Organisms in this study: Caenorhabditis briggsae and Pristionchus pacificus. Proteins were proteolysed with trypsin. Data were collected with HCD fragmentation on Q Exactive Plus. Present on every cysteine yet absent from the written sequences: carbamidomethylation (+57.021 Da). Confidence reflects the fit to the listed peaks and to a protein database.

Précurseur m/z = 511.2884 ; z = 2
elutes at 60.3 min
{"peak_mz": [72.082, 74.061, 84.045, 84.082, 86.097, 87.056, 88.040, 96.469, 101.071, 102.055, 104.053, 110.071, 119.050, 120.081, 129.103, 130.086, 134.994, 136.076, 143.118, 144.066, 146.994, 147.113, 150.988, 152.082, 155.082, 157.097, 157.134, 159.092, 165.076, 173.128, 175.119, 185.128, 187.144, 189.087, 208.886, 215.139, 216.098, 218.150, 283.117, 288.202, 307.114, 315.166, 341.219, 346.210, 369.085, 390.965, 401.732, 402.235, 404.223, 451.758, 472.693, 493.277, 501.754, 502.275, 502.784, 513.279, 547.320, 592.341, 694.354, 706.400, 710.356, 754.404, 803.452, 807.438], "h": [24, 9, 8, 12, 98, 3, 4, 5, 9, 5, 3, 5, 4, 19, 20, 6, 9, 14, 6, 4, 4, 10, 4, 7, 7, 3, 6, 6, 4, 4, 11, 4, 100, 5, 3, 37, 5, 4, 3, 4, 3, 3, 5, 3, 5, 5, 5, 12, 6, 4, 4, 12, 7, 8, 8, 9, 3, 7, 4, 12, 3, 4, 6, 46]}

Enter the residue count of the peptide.
Peptide length = 9 residues.

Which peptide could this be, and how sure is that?
* TLTNVFQAK | 99%

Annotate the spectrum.
72.082 (V immonium); 74.061 (a1); 84.045 (Q-NH3 immonium); 84.082 (K-NH3 immonium); 86.097 (L/I immonium); 87.056 (N immonium); 101.071 (Q immonium); 120.081 (F immonium); 129.103 (y1-H2O); 130.086 (y1-NH3); 147.113 (y1); 187.144 (a2); 215.139 (b2); 216.098 (int. TN); 218.150 (y2); 315.166 (int. TNV); 346.210 (y3); 404.223 (y7 2+); 451.758 (y8-H2O 2+); 493.277 (y4); 592.341 (y5); 807.438 (y7)